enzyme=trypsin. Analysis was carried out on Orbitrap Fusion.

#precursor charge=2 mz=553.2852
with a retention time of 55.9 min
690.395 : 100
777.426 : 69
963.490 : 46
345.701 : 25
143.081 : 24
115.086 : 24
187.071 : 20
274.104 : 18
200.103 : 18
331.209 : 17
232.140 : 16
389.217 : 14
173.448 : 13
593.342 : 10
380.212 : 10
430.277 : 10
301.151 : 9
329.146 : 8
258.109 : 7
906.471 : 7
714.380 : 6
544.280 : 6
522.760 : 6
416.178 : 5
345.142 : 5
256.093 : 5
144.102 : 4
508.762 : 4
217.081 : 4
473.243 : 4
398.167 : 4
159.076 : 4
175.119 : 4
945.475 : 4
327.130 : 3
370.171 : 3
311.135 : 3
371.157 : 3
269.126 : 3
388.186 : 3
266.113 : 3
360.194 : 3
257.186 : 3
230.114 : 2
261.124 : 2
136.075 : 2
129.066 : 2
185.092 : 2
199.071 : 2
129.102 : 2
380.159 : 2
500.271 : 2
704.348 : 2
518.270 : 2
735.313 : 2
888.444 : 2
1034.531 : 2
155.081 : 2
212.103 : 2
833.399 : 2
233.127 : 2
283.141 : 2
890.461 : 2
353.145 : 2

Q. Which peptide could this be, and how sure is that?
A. AAGESPYVVGR, probability 99%

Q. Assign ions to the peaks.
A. {"175.119": "y1", "232.140": "y2", "331.209": "y3", "430.277": "y4", "593.342": "y5", "690.395": "y6", "345.701": "y6^2", "777.426": "y7", "389.217": "y7^2", "906.471": "y8", "963.490": "y9", "1034.531": "y10", "143.081": "b2", "200.103": "b3", "329.146": "b4", "416.178": "b5", "380.212": "y7-H2O^2", "945.475": "y9-H2O", "473.243": "y9-H2O^2", "508.762": "y10-H2O^2", "311.135": "b4-H2O", "398.167": "b5-H2O", "115.086": "a2", "301.151": "a4", "388.186": "a5", "544.280": "parent-H2O^2", "129.066": "AG internal", "159.076": "GE-CO internal", "185.092": "SP internal", "187.071": "GE internal", "199.071": "ES-H2O internal", "217.081": "ES internal", "233.127": "PY-CO internal", "256.093": "GES-H2O internal", "258.109": "AGE internal", "261.124": "PY internal", "274.104": "GES internal", "345.142": "AGES internal", "360.194": "PYV internal", "371.157": "GESP internal", "136.075": "imm. Y"}

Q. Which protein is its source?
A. Phosphoribosylformylglycinamidine cyclo-ligase (purM, C0D493, [Clostridium] asparagiforme), residues 323 to 333.